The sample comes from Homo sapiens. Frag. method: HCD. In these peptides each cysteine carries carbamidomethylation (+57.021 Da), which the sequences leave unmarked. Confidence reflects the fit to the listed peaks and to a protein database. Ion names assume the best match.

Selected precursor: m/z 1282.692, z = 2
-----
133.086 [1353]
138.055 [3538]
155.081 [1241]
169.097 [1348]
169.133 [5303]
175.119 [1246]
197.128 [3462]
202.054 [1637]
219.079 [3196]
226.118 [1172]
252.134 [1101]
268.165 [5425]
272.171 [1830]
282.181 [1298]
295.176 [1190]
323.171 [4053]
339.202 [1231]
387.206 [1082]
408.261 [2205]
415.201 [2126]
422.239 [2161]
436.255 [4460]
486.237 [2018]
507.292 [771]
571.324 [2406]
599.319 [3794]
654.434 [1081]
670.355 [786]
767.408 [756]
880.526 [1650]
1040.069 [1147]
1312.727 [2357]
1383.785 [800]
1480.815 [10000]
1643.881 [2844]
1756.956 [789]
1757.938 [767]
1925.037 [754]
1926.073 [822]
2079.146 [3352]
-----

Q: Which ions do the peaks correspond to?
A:
155.08	b2-CH4SO
175.12	y1
219.08	b2
226.12	int(APG)
252.13	b3-CH4SO
268.17	int(PVA)
272.17	y2
282.18	int(PAL)
323.17	int(APGP)
339.20	int(GPAL)
387.21	a4
415.20	b4
422.24	b5-CH4SO
436.26	int(PGPAL)
486.24	b5
599.32	int(PGPALY)
654.43	y6
880.53	y8
1040.07	y20++
1312.73	y12
1480.82	y14
1643.88	y15
1756.96	y16
1925.04	y18
2079.15	y20

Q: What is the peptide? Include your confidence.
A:
1. AM(ox)PVAPGPALYPAPAYTPELGLVPR - firm, 99%